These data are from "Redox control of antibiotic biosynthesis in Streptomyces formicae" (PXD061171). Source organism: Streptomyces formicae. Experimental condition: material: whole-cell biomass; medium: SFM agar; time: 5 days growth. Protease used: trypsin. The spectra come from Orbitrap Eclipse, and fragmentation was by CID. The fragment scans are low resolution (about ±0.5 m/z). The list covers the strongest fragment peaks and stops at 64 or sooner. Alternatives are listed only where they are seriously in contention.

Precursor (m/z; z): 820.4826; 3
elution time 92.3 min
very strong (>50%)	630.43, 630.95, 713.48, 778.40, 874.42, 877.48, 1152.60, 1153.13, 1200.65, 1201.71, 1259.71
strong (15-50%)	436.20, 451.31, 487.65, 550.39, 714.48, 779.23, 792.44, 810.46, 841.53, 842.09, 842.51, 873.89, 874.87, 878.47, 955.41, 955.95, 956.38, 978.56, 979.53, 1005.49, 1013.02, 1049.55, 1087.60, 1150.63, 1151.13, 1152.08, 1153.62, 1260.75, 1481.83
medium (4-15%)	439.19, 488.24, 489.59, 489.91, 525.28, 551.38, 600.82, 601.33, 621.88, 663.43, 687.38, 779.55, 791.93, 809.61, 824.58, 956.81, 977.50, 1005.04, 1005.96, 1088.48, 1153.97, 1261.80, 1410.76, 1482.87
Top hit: (+304.21)-MAGVDVPLLPLAHQYVK(+304.21) [99%]
PTMs: a TMTpro tag on the N-terminus and a TMTpro tag on K17 | Elemental formula: C102[13C]14H189N23[15N]4O28S | Calculated monoisotopic mass: 2458.4267 Da | Precursor mass error: -0.3 ppm | Bonds covered: 14 of 16 | Protein match: Dimethylglycine oxidase (KY5_1140, A0A291Q3R3) | Species: Streptomyces formicae | Measured neutral mass: 2458.426 Da | Residues whose order the peaks leave open: G3-V4, P10-L11
What each peak is:
877.48  b6+
713.48  y3+
1200.65  b9+
778.40  b5+
630.43  y8++
874.42  b14++
1259.71  y8+
550.39  y2+
841.53  y4+
1260.75  y8+ isotope
955.95  b15++
878.47  b6+ isotope
978.56  y5+
451.31  y1+
1005.49  b16++
792.44  y11++
714.48  y3+ isotope
1087.60  b8+
810.46  b13++
979.53  y5+ isotope
779.23  b5+ isotope
1049.55  y6+
1481.83  b12+
436.20  b1+
1013.02  y16++
687.38  y9++
1088.48  b8+ isotope
663.43  b4+
977.50  y15++
489.91  y5++
525.28  y6++
601.33  b9++
1482.87  b12+ isotope
488.24  b7++
551.38  y2+ isotope
1410.76  b11+